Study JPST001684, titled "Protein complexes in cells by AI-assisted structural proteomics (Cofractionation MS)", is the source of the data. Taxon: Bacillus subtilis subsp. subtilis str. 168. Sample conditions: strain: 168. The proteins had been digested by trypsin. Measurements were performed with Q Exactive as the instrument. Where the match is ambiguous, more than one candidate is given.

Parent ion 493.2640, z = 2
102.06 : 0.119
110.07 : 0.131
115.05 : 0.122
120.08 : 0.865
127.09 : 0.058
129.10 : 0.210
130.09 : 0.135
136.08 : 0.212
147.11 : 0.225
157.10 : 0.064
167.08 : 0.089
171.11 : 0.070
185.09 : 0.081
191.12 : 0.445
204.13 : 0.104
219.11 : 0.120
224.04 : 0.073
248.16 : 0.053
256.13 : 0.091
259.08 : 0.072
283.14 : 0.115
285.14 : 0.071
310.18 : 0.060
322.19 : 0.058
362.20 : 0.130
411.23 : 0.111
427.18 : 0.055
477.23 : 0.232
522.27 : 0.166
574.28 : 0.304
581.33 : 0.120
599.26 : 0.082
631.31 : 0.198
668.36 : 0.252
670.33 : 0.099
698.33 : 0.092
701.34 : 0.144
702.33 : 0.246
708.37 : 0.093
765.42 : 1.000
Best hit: LGIPEAEQ[Deamidated]K, probability 0.65; else none of these, probability 0.35
Observed mass: 984.513 Da
Explained peaks:
y1: 147.11
y6: 702.33
b2: 171.11
b6: 581.33
y1-18: 129.10
y1-17: 130.09
immonium E: 102.06